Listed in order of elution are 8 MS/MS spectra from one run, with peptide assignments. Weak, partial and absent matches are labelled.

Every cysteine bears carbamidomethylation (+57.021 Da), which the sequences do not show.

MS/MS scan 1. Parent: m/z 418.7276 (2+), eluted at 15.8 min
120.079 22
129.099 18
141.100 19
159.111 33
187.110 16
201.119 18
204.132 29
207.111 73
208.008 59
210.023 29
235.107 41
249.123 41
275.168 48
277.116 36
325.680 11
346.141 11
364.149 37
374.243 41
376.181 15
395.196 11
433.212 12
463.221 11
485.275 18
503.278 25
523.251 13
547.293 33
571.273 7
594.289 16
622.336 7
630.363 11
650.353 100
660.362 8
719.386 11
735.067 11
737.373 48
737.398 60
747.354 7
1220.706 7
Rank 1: VSFEVAGK
Conf.: confident
Precursor neutral mass: 835.441 Da | Residues the ladder does not order: G7-K8
Marked peaks: y2+ 204.132; y3+ 275.168; y4+ 374.243; y5+ 503.278; y6+ 650.353; y6++ 325.680; y7+ 737.373; b2+ 187.110; b4+ 463.221; y5-H2O+ 485.275; y7-H2O+ 719.386; a2+ 159.111; internal SF 235.107; internal SFE-H2O 346.141; internal SFE 364.149; immonium F 120.079

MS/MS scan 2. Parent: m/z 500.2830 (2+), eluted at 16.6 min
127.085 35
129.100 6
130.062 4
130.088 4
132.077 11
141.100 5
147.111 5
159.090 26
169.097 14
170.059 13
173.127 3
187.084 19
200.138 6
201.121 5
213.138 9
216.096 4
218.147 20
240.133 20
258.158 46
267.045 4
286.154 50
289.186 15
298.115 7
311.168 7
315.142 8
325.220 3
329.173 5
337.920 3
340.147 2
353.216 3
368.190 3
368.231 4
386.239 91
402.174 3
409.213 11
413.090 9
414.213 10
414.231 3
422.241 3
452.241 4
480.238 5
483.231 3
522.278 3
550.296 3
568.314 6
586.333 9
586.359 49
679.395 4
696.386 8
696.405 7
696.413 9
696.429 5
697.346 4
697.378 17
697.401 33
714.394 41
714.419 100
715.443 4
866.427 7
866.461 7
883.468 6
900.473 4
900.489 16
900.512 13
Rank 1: VWQSLPAAK
Conf.: confident
Precursor neutral mass: 998.551 Da | Residues the ladder does not order: S4-L5
Marked peaks: y1+ 147.111; y2+ 218.147; y3+ 289.186; y4+ 386.239; y6+ 586.359; y7+ 714.419; y8+ 900.489; b2+ 286.154; b3+ 414.213; y1-NH3+ 130.088; y2-H2O+ 200.138; y2-NH3+ 201.121; y4-H2O+ 368.231; y7-H2O+ 696.405; y7-NH3+ 697.378; y8-NH3+ 883.468; b4-H2O+ 483.231; a2+ 258.158; internal PA-CO 141.100; internal PA 169.097; internal QS 216.096; internal PAA 240.133; internal WQ 315.142; internal LPAA 353.216; internal WQS 402.174; immonium W 159.090

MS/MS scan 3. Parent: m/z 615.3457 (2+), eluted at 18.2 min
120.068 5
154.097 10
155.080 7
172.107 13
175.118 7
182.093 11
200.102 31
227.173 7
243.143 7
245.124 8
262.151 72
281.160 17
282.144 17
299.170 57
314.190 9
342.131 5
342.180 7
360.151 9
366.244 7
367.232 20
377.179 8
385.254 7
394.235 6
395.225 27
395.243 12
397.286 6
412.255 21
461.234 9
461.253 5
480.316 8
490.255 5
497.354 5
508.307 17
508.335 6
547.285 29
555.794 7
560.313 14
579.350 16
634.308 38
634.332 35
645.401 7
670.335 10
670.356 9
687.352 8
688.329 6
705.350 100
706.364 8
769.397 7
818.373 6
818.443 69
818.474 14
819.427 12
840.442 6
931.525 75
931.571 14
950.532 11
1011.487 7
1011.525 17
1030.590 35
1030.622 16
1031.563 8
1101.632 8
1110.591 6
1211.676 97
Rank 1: QAVILASGLDSR
Conf.: confident
Precursor neutral mass: 1228.677 Da | Residues the ladder does not order: none
Marked peaks: y1+ 175.118; y2+ 262.151; y3+ 377.179; y4+ 490.255; y5+ 547.285; y6+ 634.308; y7+ 705.350; y8+ 818.443; y9+ 931.525; y10+ 1030.590; y11+ 1101.632; b2+ 200.102; b3+ 299.170; b4+ 412.255; y2-NH3+ 245.124; y3-NH3+ 360.151; y7-H2O+ 687.352; y7-NH3+ 688.329; b2-H2O+ 182.093; b3-H2O+ 281.160; b3-NH3+ 282.144; b4-NH3+ 395.225; b5-NH3+ 508.307; b6-NH3+ 579.350; b10-H2O+ 950.532; a2+ 172.107; internal IL 227.173

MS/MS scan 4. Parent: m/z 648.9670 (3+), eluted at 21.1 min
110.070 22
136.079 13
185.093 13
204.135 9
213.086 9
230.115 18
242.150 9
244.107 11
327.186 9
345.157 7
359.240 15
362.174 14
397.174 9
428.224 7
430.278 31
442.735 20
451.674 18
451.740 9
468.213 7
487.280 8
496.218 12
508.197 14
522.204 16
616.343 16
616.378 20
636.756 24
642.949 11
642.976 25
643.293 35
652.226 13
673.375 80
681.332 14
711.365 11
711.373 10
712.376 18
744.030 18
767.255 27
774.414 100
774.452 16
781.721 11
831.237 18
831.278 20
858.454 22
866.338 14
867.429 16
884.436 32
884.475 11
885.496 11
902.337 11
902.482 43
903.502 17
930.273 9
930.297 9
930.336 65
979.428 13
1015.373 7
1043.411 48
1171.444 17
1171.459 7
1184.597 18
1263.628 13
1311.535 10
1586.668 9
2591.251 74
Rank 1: DDGM[Oxidation]HGSDVIQTGWALAR
Conf.: probable
Precursor neutral mass: 1943.879 Da | Residues the ladder does not order: D1-V9, G13-W14, L16-R18
Marked peaks: y3+ 359.240; y4+ 430.278; y6+ 673.375; y7+ 774.414; y8+ 902.482; y8++ 451.740; b9+ 930.336; b10+ 1043.411; b10++ 522.204; b11+ 1171.459; b12++ 636.756; b15+ 1586.668; y8-H2O+ 884.475; y8-H2O++ 442.735; b7-CH4SO+ 652.226; b8-CH4SO+ 767.255; b13-H2O+ 1311.535; p-H2O+++ 642.976; p-NH3+++ 643.293; internal QT 230.115; internal IQ 242.150; internal GW 244.107; internal TGW 345.157; immonium H 110.070

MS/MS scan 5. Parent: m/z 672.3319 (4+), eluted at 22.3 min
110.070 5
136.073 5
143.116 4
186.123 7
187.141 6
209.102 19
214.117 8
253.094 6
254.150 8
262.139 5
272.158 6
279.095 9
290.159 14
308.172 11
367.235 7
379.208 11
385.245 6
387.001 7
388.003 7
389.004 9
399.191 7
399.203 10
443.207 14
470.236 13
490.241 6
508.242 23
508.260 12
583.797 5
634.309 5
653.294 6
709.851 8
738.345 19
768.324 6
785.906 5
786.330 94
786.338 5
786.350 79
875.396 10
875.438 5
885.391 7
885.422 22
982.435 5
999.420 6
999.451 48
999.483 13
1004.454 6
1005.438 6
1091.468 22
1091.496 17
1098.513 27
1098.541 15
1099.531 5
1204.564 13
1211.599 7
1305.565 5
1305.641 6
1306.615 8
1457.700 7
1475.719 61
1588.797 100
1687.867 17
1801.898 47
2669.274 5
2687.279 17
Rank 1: HAVAEYDVNVIGLTLSENQYAHDK
Conf.: confident
Precursor neutral mass: 2685.298 Da | Residues the ladder does not order: H1-A2, Y6-D7, N18-Y20, D23-K24
Marked peaks: y2+ 262.139; y3+ 399.203; y4+ 470.236; y7+ 875.396; y8+ 1004.454; y9+ 1091.468; y10+ 1204.564; y11++ 653.294; y12++ 709.851; y13+ 1475.719; y14+ 1588.797; y15+ 1687.867; y16+ 1801.898; b2+ 209.102; b3+ 308.172; b4+ 379.208; b5+ 508.260; b7+ 786.338; b8+ 885.422; b8++ 443.207; b9+ 999.451; b10+ 1098.513; b11+ 1211.599; y13-H2O+ 1457.700; y14-H2O++ 785.906; y18-H2O++ 999.483; b3-H2O+ 290.159; b5-H2O+ 490.241; b7-H2O+ 768.324; b9-NH3+ 982.435; internal VN-CO 186.123; internal VN 214.117; internal HD 253.094; internal GLT-H2O 254.150; internal GLT 272.158; internal YD 279.095; internal IGLT 385.245; immonium H 110.070; immonium Y 136.073

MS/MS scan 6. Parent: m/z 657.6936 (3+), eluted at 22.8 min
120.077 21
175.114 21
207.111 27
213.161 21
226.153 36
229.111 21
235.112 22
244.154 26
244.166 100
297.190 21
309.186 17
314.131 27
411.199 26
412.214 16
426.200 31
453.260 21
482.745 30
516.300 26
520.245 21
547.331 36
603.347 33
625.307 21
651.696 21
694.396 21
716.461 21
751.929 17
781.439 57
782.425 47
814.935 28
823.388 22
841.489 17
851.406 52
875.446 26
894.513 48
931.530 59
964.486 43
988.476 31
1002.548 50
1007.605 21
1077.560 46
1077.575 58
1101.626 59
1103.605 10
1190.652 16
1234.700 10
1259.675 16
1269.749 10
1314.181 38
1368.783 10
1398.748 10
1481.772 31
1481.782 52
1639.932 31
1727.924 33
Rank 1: TTEHRPEILLSFGFVPK
Conf.: confident
Precursor neutral mass: 1970.059 Da | Residues the ladder does not order: T1-E3, P6-E7, P16-K17
Marked peaks: y2+ 244.166; y5+ 547.331; y6+ 694.396; y7+ 781.439; y8+ 894.513; y9+ 1007.605; y13++ 751.929; y14+ 1639.932; b5+ 625.307; b7+ 851.406; b7++ 426.200; b8+ 964.486; b8++ 482.745; b9+ 1077.575; b10+ 1190.652; b13+ 1481.772; b14++ 814.935; b15+ 1727.924; b3-H2O+ 314.131; b11-H2O+ 1259.675; p-H2O+++ 651.696

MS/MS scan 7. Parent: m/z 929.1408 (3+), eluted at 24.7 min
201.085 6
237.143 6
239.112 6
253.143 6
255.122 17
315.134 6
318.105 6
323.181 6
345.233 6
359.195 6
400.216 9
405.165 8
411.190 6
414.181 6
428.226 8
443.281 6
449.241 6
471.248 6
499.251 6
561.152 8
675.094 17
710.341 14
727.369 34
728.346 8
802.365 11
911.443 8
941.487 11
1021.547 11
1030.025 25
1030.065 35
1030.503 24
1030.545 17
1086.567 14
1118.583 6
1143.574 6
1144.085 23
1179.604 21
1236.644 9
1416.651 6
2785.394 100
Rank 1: AENLADLPPAYIAVAGYDPLRDDGIR
Conf.: possible
Precursor neutral mass: 2784.401 Da
Marked peaks: y19++ 1030.025; y20++ 1086.567; y21++ 1144.085; y22++ 1179.604; b2+ 201.085; b3+ 315.134; b5+ 499.251; b7+ 727.369; b4-NH3+ 411.190; b7-NH3+ 710.341; p+ 2785.394

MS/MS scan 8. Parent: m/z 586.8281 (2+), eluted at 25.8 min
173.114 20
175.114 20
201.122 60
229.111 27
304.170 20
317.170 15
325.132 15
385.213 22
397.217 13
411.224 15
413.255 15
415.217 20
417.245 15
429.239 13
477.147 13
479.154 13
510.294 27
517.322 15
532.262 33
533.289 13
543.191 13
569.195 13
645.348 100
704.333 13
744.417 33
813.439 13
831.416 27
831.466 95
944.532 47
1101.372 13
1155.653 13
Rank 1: DLLSVLDIER
Conf.: confident
Precursor neutral mass: 1171.642 Da | Residues the ladder does not order: D1-L2, I8-R10
Marked peaks: y3+ 417.245; y4+ 532.262; y5+ 645.348; y6+ 744.417; y7+ 831.466; y8+ 944.532; b4+ 429.239; y7-H2O+ 813.439; b4-H2O+ 411.224; b5-H2O+ 510.294; a2+ 201.122; internal SVLD 415.217

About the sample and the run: The study checks expression of a recombinant fusion protein (MPB70 C-terminal region with the SARS-CoV-2 spike receptor-binding domain) in Mycobacterium bovis BCG. Culture filtrate and cell lysate of parental BCG and recombinant BCG 70C-RBD were separated by SDS-PAGE, and bands near 40 and 60 kDa were analysed by LC-MS/MS. Recorded for this sample: organism: Mycobacterium bovis BCG; medium: Sauton medium; extract: SDS-PAGE gel band, in-gel trypsin digest. Digested with trypsin. MS used: TripleTOF 5600.